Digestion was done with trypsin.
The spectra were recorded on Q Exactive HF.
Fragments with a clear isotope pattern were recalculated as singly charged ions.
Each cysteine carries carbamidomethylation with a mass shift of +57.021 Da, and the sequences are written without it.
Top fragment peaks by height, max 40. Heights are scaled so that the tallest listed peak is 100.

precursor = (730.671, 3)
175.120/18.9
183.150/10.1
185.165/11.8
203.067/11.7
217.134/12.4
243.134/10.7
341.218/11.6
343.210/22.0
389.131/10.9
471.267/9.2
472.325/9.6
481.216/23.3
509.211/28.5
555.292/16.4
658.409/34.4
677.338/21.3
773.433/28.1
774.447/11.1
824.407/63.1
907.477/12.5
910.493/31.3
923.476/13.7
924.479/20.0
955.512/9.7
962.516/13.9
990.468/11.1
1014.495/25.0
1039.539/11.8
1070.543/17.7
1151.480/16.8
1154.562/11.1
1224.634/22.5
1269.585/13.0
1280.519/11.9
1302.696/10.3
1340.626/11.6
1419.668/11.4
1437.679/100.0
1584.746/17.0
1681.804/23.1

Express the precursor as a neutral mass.
The calculation (m/z − 1.00728) × 3 returns 2188.991 Da.

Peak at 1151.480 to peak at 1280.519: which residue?
That is a gap of 129.039, so it matches glutamate (E) (residue mass 129.043).

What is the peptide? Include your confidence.
1. GADGAHPFPADDEHDWALIR [confident, 99%]

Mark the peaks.
y1: 175.120
y4: 472.325
a6: 481.216
b6: 509.211
y5: 658.409
y6: 773.433
y7: 910.493
y8: 1039.539
b12: 1151.480
y9: 1154.562
y10: 1269.585
b13: 1280.519
y11: 1340.626
y12-H2O: 1419.668
y12: 1437.679
y13: 1584.746
y14: 1681.804

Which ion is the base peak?
The peak at m/z 1437.679 is assigned to y12, which represents the last 12 residues (PADDEHDWALIR), charge 1+.